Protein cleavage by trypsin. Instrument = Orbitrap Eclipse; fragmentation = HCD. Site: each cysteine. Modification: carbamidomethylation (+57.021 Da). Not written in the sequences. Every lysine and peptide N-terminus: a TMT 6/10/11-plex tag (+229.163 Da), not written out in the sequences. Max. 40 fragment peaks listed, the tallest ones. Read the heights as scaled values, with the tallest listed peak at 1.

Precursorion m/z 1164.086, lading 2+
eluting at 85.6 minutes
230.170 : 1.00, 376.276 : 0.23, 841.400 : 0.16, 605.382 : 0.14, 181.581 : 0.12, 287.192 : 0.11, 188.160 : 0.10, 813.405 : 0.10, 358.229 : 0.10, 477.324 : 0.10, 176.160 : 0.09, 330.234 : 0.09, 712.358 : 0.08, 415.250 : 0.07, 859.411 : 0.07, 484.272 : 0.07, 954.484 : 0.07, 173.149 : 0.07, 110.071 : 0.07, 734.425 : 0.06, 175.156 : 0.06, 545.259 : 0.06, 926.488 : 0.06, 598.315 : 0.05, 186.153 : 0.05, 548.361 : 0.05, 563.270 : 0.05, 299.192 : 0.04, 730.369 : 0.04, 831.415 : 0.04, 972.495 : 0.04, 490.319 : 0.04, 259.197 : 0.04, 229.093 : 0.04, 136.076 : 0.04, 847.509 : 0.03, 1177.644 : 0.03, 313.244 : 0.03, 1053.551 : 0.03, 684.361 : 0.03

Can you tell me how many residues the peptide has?
Length: 18 residues.

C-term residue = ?
Lysine, symbol K.

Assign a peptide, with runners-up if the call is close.
GAGS[Phospho]NNEIVNNTLEGATK (confidence 85%) or GAGSNNEIVNNT[Phospho]LEGATK (confidence 15%)
Too few site-determining ions to place the modification firmly.

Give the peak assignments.
230.170 = cleaved tag; 376.276 = y1+; 841.400 = b7-H3PO4+; 605.382 = y4+; 287.192 = b1+; 358.229 = b2+; 477.324 = y2+; 330.234 = a2+; 712.358 = b6-H3PO4+; 415.250 = b3+; 484.272 = b4-H3PO4+; 954.484 = b8-H3PO4+; 734.425 = y5+; 598.315 = b5-H3PO4+; 548.361 = y3+; 259.197 = a1+; 847.509 = y6+; 1053.551 = b9-H3PO4+

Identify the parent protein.
NOT family protein, putative (PF3D7_1417200, Q8ILS4), residues 1068 to 1085.

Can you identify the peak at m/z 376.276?
At m/z 376.276 the ion is y1+, which denotes the last residue (K), charge 1+.

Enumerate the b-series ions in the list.
b1, b2 and b3.